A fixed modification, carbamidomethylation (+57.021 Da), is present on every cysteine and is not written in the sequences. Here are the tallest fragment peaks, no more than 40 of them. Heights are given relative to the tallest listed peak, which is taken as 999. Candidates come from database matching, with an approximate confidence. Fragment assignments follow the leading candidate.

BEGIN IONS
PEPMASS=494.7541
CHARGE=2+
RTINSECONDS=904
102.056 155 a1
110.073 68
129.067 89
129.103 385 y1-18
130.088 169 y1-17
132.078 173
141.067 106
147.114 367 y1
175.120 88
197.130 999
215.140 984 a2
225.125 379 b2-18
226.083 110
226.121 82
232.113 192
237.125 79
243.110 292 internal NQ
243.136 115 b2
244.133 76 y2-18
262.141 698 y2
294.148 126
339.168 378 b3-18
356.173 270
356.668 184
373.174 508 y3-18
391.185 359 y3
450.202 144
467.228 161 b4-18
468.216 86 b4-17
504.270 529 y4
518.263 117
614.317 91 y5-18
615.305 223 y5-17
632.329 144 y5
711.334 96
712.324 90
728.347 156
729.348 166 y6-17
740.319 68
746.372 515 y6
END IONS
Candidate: ELNQLEDK 0.99
Modifications: none
Molecular formula: C41H69N11O17
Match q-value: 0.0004
Organism: Homo sapiens
Neutral mass: 987.494 Da

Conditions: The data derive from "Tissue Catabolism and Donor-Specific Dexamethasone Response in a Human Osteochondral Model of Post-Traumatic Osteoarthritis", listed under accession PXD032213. Taxonomy: Homo sapiens. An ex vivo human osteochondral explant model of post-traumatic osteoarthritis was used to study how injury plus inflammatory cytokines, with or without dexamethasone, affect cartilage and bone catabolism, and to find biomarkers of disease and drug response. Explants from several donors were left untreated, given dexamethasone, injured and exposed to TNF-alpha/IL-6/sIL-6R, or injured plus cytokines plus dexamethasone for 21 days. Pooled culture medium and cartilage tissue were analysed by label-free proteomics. The sample: material: explant culture medium; clinical group: normal (Collins grade 0-1); treatment: mechanical injury + TNF-alpha/IL-6/sIL-6R; dose: 60% strain impact; 25 ng/mL TNF-alpha + 50 ng/mL IL-6 + 250 ng/mL sIL-6R; time: pooled medium days 3-21; medium: low-glucose phenol red-free DMEM. Proteins were cut into peptides with trypsin. Instrument: Q Exactive HF-X, HCD.